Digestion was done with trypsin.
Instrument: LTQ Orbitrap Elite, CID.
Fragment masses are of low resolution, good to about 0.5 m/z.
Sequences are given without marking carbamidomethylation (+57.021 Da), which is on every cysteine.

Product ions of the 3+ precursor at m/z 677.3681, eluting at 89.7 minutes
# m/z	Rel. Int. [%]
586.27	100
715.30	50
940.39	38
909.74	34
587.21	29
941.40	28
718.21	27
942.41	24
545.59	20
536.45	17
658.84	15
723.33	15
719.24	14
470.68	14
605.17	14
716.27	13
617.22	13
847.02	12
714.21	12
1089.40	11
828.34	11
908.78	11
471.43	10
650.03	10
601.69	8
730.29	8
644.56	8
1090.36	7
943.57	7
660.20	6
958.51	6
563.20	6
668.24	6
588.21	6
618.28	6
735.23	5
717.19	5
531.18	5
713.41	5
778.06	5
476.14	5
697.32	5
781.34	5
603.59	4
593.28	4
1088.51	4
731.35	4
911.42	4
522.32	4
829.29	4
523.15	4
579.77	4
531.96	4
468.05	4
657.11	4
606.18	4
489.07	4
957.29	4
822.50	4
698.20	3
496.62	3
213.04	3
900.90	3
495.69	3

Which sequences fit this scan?
[-17.0265]-QVQHELKLENIEPVQSR (high, 90%)

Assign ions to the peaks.
b8-18^2 or y8^2 471.43
b4 476.14
y9^2 536.45
y5 586.27
b10^2 601.69
b5 605.17
b5 isotope 606.18
b11^2 658.84
y6-18 697.32
y12^2 713.41
y6 715.30
y6 isotope 716.27
b6 718.21
b6 isotope 719.24
b12^2 723.33
y13^2 778.06
y7 828.34
b9 1088.51

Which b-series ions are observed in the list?
b4, b5, b6, b9, b10, b11 and b12.

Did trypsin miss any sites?
Total missed: 1 (after K7).